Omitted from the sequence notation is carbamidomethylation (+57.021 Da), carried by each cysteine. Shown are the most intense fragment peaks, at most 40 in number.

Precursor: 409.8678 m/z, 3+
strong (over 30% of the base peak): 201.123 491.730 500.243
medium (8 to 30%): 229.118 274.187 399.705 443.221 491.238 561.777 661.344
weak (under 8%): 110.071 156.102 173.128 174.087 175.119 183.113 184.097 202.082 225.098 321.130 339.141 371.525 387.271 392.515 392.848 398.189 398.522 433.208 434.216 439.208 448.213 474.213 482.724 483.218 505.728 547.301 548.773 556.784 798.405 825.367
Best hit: DLNSHNCLVR
Certainty: confident, 99%
Modified residues: only the fixed ones; Calculated monoisotopic mass: 1226.5826 Da; Mass error: -0.8 ppm; Bonds covered: 9 of 9; Residues whose order the peaks leave open: none
Peaks accounted for: y8^2+ = 500.243, a2 = 201.123, y8-NH3^2+ = 491.730, y6^2+ = 399.705, y7^2+ = 443.221, y5 = 661.344, y2 = 274.187, b2 = 229.118, y8-H2O^2+ = 491.238, y4 = 547.301, y3 = 387.271, y1 = 175.119, y6 = 798.405, y7-H2O^2+ = 434.216, imm H = 110.071, y9^2+ = 556.784, int NSH = 339.141, int SH = 225.098, int NSH-H2O = 321.130, int NS-CO = 174.087, y9^3+ = 371.525, int NS = 202.082

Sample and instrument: Recorded for this sample: run type: standard. Precursors were fragmented using HCD. The peptides are synthetic standards.